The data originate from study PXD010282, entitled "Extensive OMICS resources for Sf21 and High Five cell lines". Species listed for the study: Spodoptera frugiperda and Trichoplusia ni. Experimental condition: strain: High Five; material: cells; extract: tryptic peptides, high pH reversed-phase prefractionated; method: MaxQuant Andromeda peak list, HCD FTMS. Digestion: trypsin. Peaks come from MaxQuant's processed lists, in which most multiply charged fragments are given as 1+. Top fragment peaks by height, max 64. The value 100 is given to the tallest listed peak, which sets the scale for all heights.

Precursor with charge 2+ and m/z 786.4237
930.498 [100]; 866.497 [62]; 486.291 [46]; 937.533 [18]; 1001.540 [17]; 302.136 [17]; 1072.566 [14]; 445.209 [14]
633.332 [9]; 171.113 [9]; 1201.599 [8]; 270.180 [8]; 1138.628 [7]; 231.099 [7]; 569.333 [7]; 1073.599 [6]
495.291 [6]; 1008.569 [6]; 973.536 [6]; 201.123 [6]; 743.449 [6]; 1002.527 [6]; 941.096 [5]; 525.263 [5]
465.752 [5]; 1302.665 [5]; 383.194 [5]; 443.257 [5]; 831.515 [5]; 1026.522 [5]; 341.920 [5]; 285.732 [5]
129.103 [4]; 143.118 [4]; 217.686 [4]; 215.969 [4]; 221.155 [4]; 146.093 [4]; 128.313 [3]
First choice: GLVTEAAPSIM(ox)PLEK
Match confidence: 0.99
Competing matches: nothing close
Modified residues: oxidation on M11
Elemental formula: C69H118N16O23S
Precursor error: +3.3 ppm
Explained intensity: 79%
Cleavages seen: 8 of 14
Organism: Trichoplusia ni
Residues whose order the peaks leave open: G1-L2, P8-I10, P12-K15
Fragment ions: 129.103 y1-H2O, 143.118 a2, 171.113 b2, 201.123 VT internal, 231.099 TE internal, 270.180 b3, 302.136 TEA internal, 445.209 PSIM(ox) internal, 465.752 y8++, 486.291 y4, 569.333 y5-CH4SO, 633.332 y5, 866.497 y8-CH4SO, 930.498 y8, 937.533 y9-CH4SO, 1001.540 y9, 1008.569 y10-CH4SO, 1072.566 y10, 1201.599 y11, 1302.665 y12